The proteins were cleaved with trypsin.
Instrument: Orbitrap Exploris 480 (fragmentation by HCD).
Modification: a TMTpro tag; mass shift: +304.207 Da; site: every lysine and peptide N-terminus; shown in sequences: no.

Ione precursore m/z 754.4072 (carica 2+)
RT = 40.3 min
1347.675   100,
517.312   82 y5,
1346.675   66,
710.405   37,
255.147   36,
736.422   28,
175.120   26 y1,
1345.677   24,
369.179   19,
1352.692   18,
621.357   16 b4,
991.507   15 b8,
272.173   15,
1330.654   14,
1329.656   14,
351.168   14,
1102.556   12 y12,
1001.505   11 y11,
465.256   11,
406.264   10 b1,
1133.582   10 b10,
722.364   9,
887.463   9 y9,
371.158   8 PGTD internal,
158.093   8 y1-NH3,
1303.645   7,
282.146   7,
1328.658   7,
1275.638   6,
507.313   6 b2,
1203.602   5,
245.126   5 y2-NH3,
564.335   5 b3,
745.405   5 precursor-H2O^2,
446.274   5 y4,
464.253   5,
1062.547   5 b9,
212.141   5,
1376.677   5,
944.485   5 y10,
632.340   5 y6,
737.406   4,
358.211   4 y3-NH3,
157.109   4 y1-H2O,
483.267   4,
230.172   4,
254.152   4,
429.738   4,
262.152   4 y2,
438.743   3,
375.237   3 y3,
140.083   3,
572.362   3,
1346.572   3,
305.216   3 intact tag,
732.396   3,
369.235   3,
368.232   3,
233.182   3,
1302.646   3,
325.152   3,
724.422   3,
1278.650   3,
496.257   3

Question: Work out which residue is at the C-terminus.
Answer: It is arginine (R).

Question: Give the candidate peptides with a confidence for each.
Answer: TTGGPGTDAALSR
Conf.: very strong, 99%

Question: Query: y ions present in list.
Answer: y1, y2, y3, y4, y5, y6, y9, y10, y11 and y12.

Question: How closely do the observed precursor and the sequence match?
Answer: Computed m/z 754.4054, giving +2.4 ppm error.

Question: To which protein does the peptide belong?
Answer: Dendrin (Ddn, Q80TS7), residues 337 to 349.